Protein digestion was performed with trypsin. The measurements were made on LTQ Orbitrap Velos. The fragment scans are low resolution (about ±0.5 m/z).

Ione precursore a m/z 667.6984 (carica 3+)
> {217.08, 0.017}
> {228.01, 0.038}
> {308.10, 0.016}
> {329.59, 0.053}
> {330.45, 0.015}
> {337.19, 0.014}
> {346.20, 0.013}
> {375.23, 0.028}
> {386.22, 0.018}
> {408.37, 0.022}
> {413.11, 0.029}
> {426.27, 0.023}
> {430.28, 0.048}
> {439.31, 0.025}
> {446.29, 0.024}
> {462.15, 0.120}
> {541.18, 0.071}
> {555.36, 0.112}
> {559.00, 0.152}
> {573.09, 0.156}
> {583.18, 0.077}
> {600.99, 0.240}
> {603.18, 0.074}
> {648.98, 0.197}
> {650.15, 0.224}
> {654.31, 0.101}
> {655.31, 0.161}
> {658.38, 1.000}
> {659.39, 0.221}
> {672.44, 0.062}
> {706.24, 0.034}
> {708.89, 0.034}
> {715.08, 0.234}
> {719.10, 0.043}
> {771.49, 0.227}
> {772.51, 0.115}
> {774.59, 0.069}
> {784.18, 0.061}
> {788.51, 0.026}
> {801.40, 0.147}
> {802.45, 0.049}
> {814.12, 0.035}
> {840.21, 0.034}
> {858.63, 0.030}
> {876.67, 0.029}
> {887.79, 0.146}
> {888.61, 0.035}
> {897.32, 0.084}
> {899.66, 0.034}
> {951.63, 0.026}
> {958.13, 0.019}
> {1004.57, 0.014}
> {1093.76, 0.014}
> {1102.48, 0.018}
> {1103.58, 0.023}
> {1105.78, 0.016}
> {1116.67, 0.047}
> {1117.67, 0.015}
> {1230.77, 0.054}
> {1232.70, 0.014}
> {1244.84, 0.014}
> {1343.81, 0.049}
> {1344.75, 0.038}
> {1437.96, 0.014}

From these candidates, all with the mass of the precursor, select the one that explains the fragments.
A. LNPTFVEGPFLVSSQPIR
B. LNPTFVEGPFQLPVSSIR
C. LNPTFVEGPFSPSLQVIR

Final answer: B, LNPTFVEGPFQLPVSSIR. Looking at matched b and y ions, we get 12 for A, 20 for B and 12 for C.

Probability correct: 0.99
Identified fragments: b2 (228.01), y3 (375.23), b4-H2O (408.37), b4 (426.27), y4 (462.15), b5-H2O (555.36), y11^2 (600.99), b6-H2O (654.31), b6-NH3 (655.31), y6 (658.38), y6 13C (659.39), y13^2 (715.08), y7 (771.49), y7 13C (772.51), y14^2 (788.51), b7 (801.40), b7 13C (802.45), b15^2 (814.12), y16^2 (887.79), y8 (899.66), b10 (1102.48), b11 (1230.77), b12 (1343.81), b12 13C (1344.75)